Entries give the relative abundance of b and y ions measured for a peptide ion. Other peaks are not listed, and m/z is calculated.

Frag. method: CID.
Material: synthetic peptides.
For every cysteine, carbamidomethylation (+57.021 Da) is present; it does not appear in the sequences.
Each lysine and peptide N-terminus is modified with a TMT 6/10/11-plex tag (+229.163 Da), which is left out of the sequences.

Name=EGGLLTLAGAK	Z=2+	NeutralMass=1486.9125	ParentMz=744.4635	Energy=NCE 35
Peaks
359.213[0.290] b1
376.276[0.460] y1
416.234[0.090] b2
447.313[0.220] y2
473.256[0.260] b3
504.334[1.000] y3
575.371[0.980] y4
586.340[0.720] b4
688.456[0.580] y5
699.424[0.790] b5
789.503[0.830] y6
800.472[0.610] b6
902.587[0.600] y7
913.556[0.510] b7
984.593[0.760] b8
1015.671[0.130] y8
1041.614[0.230] b9
1072.693[0.100] y9
1112.651[0.290] b10
1129.714[0.470] y10
END

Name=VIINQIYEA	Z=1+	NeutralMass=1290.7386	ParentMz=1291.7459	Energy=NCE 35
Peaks
442.323[0.150] b2
555.407[0.200] b3
669.450[0.190] b4
797.508[0.740] b5
910.592[0.940] b6
963.515[0.010] y8
1073.656[0.630] b7
1202.698[1.000] b8
END

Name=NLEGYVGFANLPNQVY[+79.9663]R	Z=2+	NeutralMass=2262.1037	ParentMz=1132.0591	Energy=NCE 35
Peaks
344.213[0.080] b1
418.149[0.030] y2
457.297[0.060] b2
517.217[0.020] y3
586.340[0.190] b3
643.361[0.080] b4
645.276[0.020] y4
729.350[0.010] y12²⁺
759.319[0.050] y5
806.425[0.240] b5
839.393[0.060] y14²⁺
856.371[0.600] y6
903.914[0.020] y15²⁺
905.493[0.280] b6
960.456[0.030] y16²⁺
962.514[0.110] b7
969.455[0.110] y7
1083.498[1.000] y8
1109.583[0.220] b8
1154.535[0.110] y9
1180.620[0.100] b9
1294.663[0.180] b10
1301.604[0.060] y10
1358.625[0.270] y11
1407.747[0.320] b11
1457.694[0.110] y12
1504.800[0.010] b12
1618.843[0.020] b13
1620.757[0.040] y13
1677.778[0.150] y14
1746.901[0.020] b14
1806.821[0.010] y15
1845.970[0.020] b15
1919.905[0.040] y16
END

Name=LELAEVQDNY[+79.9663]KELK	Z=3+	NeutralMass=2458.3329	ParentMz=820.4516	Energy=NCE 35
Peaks
343.254[0.040] b1
376.276[0.090] y1
472.297[0.080] b2
488.334[0.020] y4²⁺
489.360[0.060] y2
585.381[0.050] b3
609.849[0.030] y5²⁺
618.402[0.070] y3
656.418[0.080] b4
666.870[0.440] y6²⁺
724.384[0.040] y7²⁺
785.461[0.120] b5
788.413[1.000] y8²⁺
837.947[0.050] y9²⁺
884.529[0.060] b6
902.468[0.020] y10²⁺
921.476[0.030] b11²⁺
937.987[0.080] y11²⁺
975.660[0.020] y4
985.997[0.070] b12²⁺
994.529[0.100] y12²⁺
1012.588[0.040] b7
1042.540[0.110] b13²⁺
1059.050[0.020] y13²⁺
1127.615[0.180] b8
1484.687[0.010] b10
END

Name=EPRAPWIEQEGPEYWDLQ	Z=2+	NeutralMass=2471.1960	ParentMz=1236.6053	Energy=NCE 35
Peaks
359.213[0.020] b1
612.367[0.020] b3
668.864[0.010] b9²⁺
683.404[0.020] b4
733.385[0.030] b10²⁺
761.896[0.020] b11²⁺
874.944[0.140] b13²⁺
950.425[0.010] y7
956.476[0.130] b14²⁺
966.536[0.020] b6
1007.447[0.020] y8
1008.976[0.010] y16²⁺
1049.515[0.090] b15²⁺
1057.503[0.010] y17²⁺
1079.620[0.050] b7
1107.029[1.000] b16²⁺
1163.571[0.110] b17²⁺
1208.662[0.080] b8
1336.721[0.040] b9
1465.764[0.130] b10
1522.785[0.050] b11
1748.880[0.030] b13
1911.944[0.020] b14
END

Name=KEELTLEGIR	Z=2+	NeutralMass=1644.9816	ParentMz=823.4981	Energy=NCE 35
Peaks
345.224[0.640] y3
465.766[0.020] y8²⁺
474.267[0.050] y4
530.288[0.110] y9²⁺
587.428[0.530] b1
651.389[0.370] b7²⁺
679.900[0.780] b8²⁺
688.399[0.190] y6
716.471[0.440] b2
736.442[0.370] b9²⁺
801.483[1.000] y7
845.513[0.380] b3
930.525[0.360] y8
958.597[0.100] b4
1059.645[0.510] b5
1172.729[0.150] b6
1301.772[0.960] b7
1358.793[0.250] b8
1471.877[0.310] b9
END

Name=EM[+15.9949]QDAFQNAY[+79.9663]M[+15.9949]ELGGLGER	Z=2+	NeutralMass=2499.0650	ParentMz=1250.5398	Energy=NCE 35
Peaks
359.213[0.020] b1
361.183[0.020] y3
474.267[0.020] y4
506.248[0.020] b2
531.289[0.040] y5
588.310[0.110] y6
634.307[0.020] b3
701.394[0.100] y7
749.334[0.310] b4
820.371[0.060] b5
830.437[0.050] y8
967.439[0.100] b6
977.472[0.040] y9
1095.498[0.100] b7
1209.541[1.000] b8
1220.502[0.170] y10
1280.578[0.050] b9
1291.539[0.060] y11
1405.582[0.080] y12
1523.608[0.050] b10
1670.643[0.030] b11
1680.709[0.070] y14
1751.746[0.260] y15
1799.686[0.030] b12
1866.773[0.020] y16
1912.770[0.040] b13
1969.791[0.020] b14
END

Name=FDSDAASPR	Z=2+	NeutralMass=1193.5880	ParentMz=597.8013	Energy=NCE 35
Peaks
175.119[0.020] y1
272.172[0.040] y2
359.204[0.020] y3
377.239[0.040] b1
430.241[0.020] y4
492.266[0.350] b2
501.278[0.940] y5
579.298[0.030] b3
616.305[0.020] y6
694.325[1.000] b4
703.337[0.310] y7
765.362[0.090] b5
818.364[0.120] y8
836.399[0.130] b6
923.431[0.200] b7
1020.484[0.040] b8
END